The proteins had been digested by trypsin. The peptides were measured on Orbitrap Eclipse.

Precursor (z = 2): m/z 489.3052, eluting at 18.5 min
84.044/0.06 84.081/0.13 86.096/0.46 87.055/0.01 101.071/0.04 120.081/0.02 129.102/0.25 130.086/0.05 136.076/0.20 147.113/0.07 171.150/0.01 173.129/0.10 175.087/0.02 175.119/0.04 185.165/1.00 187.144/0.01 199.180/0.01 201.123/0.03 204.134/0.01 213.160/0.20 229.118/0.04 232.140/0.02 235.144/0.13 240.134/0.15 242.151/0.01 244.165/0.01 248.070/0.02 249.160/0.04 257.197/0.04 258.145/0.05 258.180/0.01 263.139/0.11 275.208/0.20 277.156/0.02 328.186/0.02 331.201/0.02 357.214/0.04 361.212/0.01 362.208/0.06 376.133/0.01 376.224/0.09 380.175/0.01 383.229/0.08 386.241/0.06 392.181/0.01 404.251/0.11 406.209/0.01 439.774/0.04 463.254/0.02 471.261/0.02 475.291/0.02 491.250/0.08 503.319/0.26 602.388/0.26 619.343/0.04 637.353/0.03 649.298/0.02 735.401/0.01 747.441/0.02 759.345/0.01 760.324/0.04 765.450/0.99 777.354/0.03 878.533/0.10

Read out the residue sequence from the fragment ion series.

The precursor has m/z 489.3052 and charge 2+, which gives a neutral mass of 976.596 Da.

y series, read from the C-terminus, starting from water plus a proton (19.018):
y1 147.113: +128.095 = K
y2 275.208: +128.095 = K
y3 404.251: +129.043 = E
y4 503.319: +99.068 = V
y5 602.388: +99.069 = V
y6 765.450: +163.062 = Y
y7 878.533: +113.083 = L/I
Taking the last y ion from MH+ leaves 99.07 = V

Start at 1.007 (a proton) and follow the b series from the N-terminus:
b2 213.160: +212.153 = possibly L/I + V
b3 376.224: +163.064 = Y
b4 475.291: +99.067 = V

So the match is VIYVVEKK, and its mass works out to 976.596 Da. Caveat: nothing in these steps tells L from I.

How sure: very strong, 99%
Peak assignments: 84.04 -> immonium E-H2O, 84.08 -> immonium K-NH3, 86.10 -> immonium L/I, 129.10 -> y1-H2O, 130.09 -> y1-NH3, 136.08 -> immonium Y, 147.11 -> y1, 185.17 -> a2, 201.12 -> internal VE-CO, 213.16 -> b2, 229.12 -> internal VE, 235.14 -> internal YV-CO, 240.13 -> internal EK-H2O, 249.16 -> internal IY-CO, 257.20 -> y2-H2O, 258.15 -> internal EK, 258.18 -> y2-NH3, 263.14 -> internal YV, 275.21 -> y2, 277.16 -> internal IY, 328.19 -> internal VVE, 357.21 -> internal VEK, 362.21 -> internal YVV, 376.22 -> b3, 383.23 -> y6++, 386.24 -> y3-H2O, 404.25 -> y3, 439.77 -> y7++, 475.29 -> b4, 491.25 -> internal YVVE, 503.32 -> y4, 602.39 -> y5, 747.44 -> y6-H2O, 765.45 -> y6, 878.53 -> y7